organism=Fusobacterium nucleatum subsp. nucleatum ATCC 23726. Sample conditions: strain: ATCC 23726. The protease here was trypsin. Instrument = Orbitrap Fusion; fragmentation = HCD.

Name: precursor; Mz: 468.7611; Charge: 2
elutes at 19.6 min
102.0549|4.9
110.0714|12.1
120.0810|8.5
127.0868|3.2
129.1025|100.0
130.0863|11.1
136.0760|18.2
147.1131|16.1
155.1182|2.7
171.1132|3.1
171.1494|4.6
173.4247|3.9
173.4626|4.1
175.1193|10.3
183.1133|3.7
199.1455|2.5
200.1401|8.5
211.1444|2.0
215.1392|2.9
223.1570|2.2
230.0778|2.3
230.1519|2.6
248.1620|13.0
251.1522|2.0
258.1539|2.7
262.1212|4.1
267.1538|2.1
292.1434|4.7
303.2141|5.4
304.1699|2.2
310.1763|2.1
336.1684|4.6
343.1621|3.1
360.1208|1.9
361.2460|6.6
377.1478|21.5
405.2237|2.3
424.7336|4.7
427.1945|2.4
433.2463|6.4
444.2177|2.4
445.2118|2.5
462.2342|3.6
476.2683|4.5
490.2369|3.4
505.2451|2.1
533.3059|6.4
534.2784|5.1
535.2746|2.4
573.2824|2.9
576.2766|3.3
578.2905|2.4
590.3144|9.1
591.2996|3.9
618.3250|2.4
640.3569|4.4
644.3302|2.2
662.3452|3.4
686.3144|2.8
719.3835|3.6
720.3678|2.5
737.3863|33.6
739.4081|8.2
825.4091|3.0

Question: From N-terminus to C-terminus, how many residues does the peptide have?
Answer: Length: 8 residues.

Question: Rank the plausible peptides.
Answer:
  AKFNDLTK 0.99

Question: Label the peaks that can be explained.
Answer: 120.0810 immonium F, 129.1025 y1-H2O+, 130.0863 y1-NH3+, 147.1131 y1+, 183.1133 b2-NH3+, 200.1401 b2+, 230.1519 y2-H2O+, 248.1620 y2+, 343.1621 int NDL, 361.2460 y3+, 377.1478 int FND, 424.7336 y7-NH3++, 433.2463 y7++, 444.2177 b4-NH3+, 476.2683 y4+, 505.2451 int KFND, 573.2824 y5-NH3+, 576.2766 b5+, 590.3144 y5+, 719.3835 y6-H2O+, 720.3678 y6-NH3+, 737.3863 y6+

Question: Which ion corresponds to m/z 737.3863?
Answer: For m/z 737.3863, the assignment is y6+: the last 6 residues (FNDLTK), charge 1+.

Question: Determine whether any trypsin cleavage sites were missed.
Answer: Yes, 1: after K2.

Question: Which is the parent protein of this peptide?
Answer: Chaperone protein DnaK (dnaK, Q8RH05), residues 274 to 281.

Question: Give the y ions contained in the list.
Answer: y1, y2, y3, y4, y5, y6 and y7.